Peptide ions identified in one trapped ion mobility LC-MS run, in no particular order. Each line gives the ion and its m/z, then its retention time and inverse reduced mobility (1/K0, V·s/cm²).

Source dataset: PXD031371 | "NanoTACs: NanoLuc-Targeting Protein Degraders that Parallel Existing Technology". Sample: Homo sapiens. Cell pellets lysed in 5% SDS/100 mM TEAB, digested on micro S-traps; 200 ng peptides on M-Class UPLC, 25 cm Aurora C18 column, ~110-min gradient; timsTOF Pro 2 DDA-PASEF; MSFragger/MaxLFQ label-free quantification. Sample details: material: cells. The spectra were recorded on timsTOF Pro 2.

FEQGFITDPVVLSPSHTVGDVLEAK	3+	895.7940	100.4	1.025
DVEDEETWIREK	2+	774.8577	63.2	1.010
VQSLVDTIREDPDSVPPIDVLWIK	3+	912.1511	108.8	0.985
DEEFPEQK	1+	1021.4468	39.4	1.396
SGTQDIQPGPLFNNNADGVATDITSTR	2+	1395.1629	91.2	1.327
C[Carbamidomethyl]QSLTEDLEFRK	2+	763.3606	61.3	0.992
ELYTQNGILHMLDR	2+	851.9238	89.8	1.110
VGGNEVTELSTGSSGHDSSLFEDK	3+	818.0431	71.2	0.938
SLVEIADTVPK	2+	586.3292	74.4	0.911
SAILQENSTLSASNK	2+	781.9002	52.6	1.008
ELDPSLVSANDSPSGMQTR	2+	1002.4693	71.0	1.107
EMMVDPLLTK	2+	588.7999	83.0	0.891
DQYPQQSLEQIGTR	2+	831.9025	65.9	1.028
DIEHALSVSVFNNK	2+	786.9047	85.5	1.025
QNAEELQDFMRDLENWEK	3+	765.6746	107.2	0.902
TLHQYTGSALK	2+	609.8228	36.8	0.912
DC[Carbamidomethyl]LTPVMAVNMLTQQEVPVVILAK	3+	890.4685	114.6	1.042
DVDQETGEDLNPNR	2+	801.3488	50.3	0.979
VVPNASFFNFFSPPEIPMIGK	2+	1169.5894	115.3	1.256
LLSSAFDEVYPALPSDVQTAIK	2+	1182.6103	103.9	1.276